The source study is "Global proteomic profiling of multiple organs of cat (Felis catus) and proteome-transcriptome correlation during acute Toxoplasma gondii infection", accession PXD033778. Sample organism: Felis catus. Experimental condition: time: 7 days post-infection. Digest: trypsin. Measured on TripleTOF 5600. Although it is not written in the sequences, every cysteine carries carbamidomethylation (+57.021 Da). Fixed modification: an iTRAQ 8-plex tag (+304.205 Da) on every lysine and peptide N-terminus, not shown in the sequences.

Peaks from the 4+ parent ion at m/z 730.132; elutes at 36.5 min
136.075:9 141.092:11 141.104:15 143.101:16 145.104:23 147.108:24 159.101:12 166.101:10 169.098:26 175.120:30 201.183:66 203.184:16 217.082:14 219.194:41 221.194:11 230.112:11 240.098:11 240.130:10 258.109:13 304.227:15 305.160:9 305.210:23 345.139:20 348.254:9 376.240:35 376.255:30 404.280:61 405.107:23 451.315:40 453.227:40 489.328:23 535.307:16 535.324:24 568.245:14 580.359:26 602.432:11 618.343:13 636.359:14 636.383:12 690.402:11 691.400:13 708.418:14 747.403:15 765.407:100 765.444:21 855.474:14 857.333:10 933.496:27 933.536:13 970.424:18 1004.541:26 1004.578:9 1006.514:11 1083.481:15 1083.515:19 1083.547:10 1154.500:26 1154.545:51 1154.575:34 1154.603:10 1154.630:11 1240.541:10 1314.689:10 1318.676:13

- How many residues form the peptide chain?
  It has 21 residues.

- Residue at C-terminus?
  K (lysine).

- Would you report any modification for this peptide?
  No, none.

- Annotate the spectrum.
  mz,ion
451.32,y1
580.36,y2
708.42,y3
855.47,y4
404.28,b1
535.32,b2
636.36,b3
765.41,b4
933.50,b6
1004.54,b7
690.40,y3-H2O
691.40,y3-NH3
747.40,b4-H2O
345.14,SEQ internal
305.21,whole tag

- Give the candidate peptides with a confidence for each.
  VMTEPAAVSEQSATQDLFQEK (prob. 0.99)

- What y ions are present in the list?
  y1, y2, y3 and y4.

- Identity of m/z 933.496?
  m/z 933.496 is assigned as b6, that is, the first 6 residues (VMTEPA), charge 1+.